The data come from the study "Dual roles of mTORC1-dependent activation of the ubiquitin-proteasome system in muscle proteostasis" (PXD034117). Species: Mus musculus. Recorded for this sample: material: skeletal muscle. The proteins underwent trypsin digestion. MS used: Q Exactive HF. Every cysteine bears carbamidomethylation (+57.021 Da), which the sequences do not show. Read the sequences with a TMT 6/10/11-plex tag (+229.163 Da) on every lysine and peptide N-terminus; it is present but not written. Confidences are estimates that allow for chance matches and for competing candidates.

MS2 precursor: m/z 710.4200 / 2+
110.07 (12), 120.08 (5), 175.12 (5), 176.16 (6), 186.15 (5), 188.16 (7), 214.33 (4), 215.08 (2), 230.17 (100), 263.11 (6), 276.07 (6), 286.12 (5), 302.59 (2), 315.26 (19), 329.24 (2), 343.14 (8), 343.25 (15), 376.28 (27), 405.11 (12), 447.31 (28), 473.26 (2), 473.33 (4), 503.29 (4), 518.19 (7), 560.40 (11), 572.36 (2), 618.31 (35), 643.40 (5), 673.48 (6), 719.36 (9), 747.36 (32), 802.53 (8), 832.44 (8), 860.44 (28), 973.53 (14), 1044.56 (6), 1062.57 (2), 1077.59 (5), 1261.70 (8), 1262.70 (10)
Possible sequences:
- ICDELIAK, probability 0.99
Error: +3.2 ppm
Share of listed intensity explained: 78%
Order taken from the database: none
Labelled peaks: intact tag = 230.17, int. CD = 276.07, a1 = 315.26, b1 = 343.25, y1 = 376.28, int. CDE = 405.11, y2 = 447.31, b2 = 503.29, int. CDEL = 518.19, y3 = 560.40, b3 = 618.31, y4 = 673.48, a4 = 719.36, b4 = 747.36, y5 = 802.53, a5 = 832.44, b5 = 860.44, b6 = 973.53, b7 = 1044.56, y7 = 1077.59